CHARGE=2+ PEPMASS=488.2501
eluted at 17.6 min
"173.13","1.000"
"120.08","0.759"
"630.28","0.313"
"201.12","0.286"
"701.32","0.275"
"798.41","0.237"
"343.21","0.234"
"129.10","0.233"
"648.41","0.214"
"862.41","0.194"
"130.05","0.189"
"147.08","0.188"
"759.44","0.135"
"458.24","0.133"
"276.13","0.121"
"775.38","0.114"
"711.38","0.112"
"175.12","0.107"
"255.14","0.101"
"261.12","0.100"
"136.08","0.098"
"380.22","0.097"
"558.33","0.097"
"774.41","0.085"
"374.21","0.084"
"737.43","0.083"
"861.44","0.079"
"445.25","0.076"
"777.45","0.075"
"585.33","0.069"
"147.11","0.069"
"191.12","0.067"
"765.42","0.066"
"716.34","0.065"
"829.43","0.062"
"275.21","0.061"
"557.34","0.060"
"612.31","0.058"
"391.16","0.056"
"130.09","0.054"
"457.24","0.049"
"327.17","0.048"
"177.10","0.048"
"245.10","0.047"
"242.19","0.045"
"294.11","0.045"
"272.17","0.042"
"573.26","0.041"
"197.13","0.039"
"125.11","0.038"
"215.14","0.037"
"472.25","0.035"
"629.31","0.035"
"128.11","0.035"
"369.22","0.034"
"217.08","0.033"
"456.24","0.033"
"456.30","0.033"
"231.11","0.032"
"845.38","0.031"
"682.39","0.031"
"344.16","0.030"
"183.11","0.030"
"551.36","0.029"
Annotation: 147.08 = y1 +Q | 294.11 = y2 +M(ox) | 391.16 = y3 +P | 775.38 = y6 +VRE | 862.41 = y7 +S | 201.12 = b2 +IS | 456.30 = b4 +VR | 585.33 = b5 +E | 682.39 = b6 +P | 829.43 = b7 +M(ox) | 130.05 = y1-NH3 | 327.17 = y3-CH4SO | 612.31 = y5-CH4SO | 711.38 = y6-CH4SO | 798.41 = y7-CH4SO | 845.38 = y7-NH3 | 183.11 = b2-H2O | 173.13 = a2 | 557.34 = a5 | 343.21 = int(SVR) | 472.25 = int(SVRE)
Interpretation: ISVREPM(ox)Q
Probability: 99%
Mods: oxidation on M7; Explained intensity: 42%; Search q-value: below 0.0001; Observed mass: 974.486 Da

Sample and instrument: The sample derives from Mus musculus. Experimental condition: material: kidney mitochondrial membranes; genotype: wild type; health: healthy; time: age 4-5 weeks. Proteins were cut into peptides with trypsin. Instrument and fragmentation method: Q Exactive HF, HCD.